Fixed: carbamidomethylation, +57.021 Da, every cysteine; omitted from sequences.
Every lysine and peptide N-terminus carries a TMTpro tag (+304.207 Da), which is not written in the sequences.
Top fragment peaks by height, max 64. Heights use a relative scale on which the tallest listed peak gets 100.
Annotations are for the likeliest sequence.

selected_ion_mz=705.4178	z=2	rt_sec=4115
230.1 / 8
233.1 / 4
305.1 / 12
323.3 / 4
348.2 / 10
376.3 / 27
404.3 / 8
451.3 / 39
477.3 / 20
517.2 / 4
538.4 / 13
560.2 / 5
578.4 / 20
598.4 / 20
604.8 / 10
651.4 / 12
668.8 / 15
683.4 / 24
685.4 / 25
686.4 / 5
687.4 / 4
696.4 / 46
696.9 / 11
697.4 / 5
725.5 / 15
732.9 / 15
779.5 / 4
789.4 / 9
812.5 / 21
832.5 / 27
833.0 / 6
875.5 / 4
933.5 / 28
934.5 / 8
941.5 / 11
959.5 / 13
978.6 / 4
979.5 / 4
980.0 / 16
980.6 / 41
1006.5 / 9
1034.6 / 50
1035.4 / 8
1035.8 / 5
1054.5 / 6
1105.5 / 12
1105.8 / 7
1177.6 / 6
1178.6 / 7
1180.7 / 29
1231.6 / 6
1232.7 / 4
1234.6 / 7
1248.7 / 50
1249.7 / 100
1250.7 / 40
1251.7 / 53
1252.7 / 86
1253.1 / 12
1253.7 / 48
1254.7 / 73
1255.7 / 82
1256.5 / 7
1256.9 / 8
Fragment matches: {"a1": 348.2, "b1": 376.3, "y1": 451.3, "b2": 477.3, "b3-H2O": 560.2, "b3": 578.4, "y2": 598.4, "y3": 685.4, "y3 M+1": 686.4, "precursor-H2O^2+": 696.4, "b4": 725.5, "b5": 812.5, "y4": 832.5, "y5": 933.5, "y5 M+1": 934.5, "b6-H2O": 941.5, "b6": 959.5, "y6": 1034.6, "y6 M+1": 1035.4}
Proposed peptides:
  ATTFSFK (secure, 99%)
Modified residues: only the fixed ones
Elemental formula: C54[13C]14H106N10[15N]4O17
Mass error: -0.1 ppm
Matched intensity: 31%
Backbone bonds with an ion: 6 of 6
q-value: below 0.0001

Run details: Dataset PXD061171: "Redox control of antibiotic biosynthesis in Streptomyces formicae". The sample originates from Streptomyces formicae. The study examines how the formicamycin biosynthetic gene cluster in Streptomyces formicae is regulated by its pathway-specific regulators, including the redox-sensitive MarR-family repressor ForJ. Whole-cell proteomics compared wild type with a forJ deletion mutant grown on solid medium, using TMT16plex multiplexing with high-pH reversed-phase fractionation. Proteins were subjected to digestion with trypsin. Fragmentation was carried out by CID, with Orbitrap Eclipse as the instrument. Fragments were measured at unit resolution, so match them within 0.5 m/z.